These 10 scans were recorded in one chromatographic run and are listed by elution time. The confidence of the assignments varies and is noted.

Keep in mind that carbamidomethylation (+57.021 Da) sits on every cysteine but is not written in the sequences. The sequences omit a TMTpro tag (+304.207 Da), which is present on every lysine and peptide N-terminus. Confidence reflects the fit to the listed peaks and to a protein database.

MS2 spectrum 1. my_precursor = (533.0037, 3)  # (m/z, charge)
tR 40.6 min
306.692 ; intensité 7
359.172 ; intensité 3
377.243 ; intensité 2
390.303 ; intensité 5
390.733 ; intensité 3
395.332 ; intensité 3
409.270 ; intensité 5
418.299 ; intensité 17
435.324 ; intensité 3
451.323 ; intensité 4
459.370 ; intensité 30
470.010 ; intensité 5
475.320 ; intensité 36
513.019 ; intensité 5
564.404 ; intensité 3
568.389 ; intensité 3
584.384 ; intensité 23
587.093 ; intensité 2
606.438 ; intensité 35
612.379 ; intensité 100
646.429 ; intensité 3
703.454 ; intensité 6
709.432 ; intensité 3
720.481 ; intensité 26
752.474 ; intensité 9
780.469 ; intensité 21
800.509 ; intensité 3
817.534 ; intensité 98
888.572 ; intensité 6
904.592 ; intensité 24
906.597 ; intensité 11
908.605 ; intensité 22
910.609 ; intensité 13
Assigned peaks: no ion series assigned
Peptide candidates: none found

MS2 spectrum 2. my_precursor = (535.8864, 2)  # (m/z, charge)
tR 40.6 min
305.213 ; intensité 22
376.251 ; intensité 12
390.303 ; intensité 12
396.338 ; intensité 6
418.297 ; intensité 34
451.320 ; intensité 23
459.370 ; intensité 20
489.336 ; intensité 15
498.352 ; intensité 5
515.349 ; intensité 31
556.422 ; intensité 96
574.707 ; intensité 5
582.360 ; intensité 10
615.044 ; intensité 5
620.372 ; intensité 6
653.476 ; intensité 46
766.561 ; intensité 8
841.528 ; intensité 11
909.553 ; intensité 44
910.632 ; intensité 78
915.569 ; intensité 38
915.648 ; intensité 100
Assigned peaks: no ion series assigned
Peptide candidates: no reliable match

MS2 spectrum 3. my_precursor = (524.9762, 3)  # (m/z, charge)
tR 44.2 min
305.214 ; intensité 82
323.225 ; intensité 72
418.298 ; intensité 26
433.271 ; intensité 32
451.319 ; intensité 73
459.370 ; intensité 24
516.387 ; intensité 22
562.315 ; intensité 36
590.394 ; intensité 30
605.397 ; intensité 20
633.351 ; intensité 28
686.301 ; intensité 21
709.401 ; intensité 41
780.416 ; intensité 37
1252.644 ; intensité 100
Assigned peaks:
m/z 305.214: whole tag
m/z 433.271: b_1
m/z 451.319: y_1
m/z 562.315: b_2
m/z 590.394: y_2-NH3
m/z 633.351: b_3
m/z 780.416: b_4
Peptide candidates:
1. QEAFWRK	probable
Chemical formula: C61[13C]14H115N15[15N]4O17
Protein's organism: Homo sapiens

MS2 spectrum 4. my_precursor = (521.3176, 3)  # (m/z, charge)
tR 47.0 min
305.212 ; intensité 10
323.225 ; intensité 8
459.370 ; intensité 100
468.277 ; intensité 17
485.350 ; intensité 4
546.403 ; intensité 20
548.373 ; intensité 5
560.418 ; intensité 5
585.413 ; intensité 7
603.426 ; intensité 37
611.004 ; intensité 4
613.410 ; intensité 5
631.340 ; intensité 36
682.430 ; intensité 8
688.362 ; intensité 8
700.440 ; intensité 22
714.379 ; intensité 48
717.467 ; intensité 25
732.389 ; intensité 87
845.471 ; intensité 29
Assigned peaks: no ion series assigned
Peptide candidates: unassigned

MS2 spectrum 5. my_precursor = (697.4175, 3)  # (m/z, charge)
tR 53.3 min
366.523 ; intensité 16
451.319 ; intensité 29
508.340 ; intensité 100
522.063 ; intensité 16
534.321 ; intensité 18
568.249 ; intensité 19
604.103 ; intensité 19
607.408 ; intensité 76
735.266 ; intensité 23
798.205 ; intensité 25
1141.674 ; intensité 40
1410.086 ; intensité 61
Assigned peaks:
m/z 451.319: y_1
m/z 508.340: y_2
m/z 607.408: y_3
m/z 1141.674: b_8
Peptide candidates:
1. VRAWGPGLEGGVVGK	probable
Chemical formula: C83[13C]14H158N22[15N]4O24
Protein's organism: Homo sapiens

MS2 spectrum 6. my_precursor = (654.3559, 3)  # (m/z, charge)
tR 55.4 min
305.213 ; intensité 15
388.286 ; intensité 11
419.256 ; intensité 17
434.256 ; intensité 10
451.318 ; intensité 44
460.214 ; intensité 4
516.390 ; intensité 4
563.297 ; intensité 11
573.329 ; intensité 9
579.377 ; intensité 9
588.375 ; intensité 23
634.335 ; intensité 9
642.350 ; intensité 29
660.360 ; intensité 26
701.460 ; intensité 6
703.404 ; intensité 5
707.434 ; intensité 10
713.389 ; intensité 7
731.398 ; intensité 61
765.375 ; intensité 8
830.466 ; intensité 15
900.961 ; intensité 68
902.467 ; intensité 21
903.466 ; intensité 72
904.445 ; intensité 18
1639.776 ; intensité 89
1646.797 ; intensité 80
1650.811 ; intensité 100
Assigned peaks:
m/z 305.213: whole tag
m/z 434.256: b_1
m/z 451.318: y_1
m/z 563.297: b_2
m/z 579.377: y_2
m/z 634.335: b_3
m/z 707.434: y_3
m/z 765.375: b_4
m/z 903.466: b_5-H2O
m/z 904.445: b_5-NH3
Peptide candidates:
1. EEAMRWFQQK	probable
Chemical formula: C76[13C]14H139N19[15N]4O23S
Protein's organism: Homo sapiens

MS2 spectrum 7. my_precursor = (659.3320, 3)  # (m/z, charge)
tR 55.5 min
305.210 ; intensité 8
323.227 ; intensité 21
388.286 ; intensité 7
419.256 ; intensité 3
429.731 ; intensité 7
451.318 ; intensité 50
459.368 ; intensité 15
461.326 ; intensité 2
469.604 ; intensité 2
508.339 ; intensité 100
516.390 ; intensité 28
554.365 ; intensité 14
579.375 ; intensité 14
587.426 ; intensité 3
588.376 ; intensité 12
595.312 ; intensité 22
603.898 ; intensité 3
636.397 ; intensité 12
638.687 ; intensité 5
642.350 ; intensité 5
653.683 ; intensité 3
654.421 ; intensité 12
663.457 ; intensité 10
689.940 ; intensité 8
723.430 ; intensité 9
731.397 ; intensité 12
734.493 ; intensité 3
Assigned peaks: no ion series assigned
Peptide candidates: unidentified

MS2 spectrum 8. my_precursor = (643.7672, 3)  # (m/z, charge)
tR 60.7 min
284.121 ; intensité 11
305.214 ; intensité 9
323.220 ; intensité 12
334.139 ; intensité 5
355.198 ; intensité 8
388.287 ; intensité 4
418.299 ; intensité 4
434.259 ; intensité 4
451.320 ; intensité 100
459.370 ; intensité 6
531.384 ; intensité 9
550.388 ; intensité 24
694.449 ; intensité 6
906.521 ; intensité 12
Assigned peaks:
m/z 305.214: whole tag
m/z 418.299: b_1
m/z 451.320: y_1
m/z 531.384: b_2
m/z 550.388: y_2
m/z 694.449: b_3
Peptide candidates:
1. IIYRKPVK	possible
2. LIM[Oxidation]KRIVK	unlikely

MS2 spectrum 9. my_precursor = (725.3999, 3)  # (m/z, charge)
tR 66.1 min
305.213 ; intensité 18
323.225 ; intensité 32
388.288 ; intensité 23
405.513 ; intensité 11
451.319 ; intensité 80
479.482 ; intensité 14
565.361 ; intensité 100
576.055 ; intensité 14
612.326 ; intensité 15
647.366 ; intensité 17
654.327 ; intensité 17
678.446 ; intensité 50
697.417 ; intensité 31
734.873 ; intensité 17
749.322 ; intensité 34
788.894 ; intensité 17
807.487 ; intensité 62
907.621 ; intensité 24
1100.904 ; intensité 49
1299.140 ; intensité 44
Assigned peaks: no ion series assigned
Peptide candidates: not identified

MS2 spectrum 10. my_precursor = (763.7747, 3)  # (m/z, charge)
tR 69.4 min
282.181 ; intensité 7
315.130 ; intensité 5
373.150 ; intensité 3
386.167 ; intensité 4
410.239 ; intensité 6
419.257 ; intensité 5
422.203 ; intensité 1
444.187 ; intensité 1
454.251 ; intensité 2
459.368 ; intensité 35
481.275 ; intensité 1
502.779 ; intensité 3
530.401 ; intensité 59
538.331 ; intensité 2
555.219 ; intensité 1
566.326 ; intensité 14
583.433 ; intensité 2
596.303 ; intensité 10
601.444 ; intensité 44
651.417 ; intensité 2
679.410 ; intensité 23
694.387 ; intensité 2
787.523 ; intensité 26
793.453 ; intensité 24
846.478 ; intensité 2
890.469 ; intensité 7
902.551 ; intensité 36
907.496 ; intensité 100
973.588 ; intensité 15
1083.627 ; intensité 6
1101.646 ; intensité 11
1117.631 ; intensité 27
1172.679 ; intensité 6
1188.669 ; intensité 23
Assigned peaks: no ion series assigned
Peptide candidates: no peptide assigned

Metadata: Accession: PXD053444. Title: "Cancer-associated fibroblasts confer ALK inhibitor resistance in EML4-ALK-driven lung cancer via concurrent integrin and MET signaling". The biological source of the sample is Homo sapiens. Sample details: run type: fraction series; extract: whole proteome (no phospho-enrichment); tmt channels: vehicle (DMSO) or ALK inhibitor (AL1), monoculture or coculture with fibroblasts, 4 replicates each; fraction: 22. Protease for the digest: trypsin. Analysis was carried out on Q Exactive.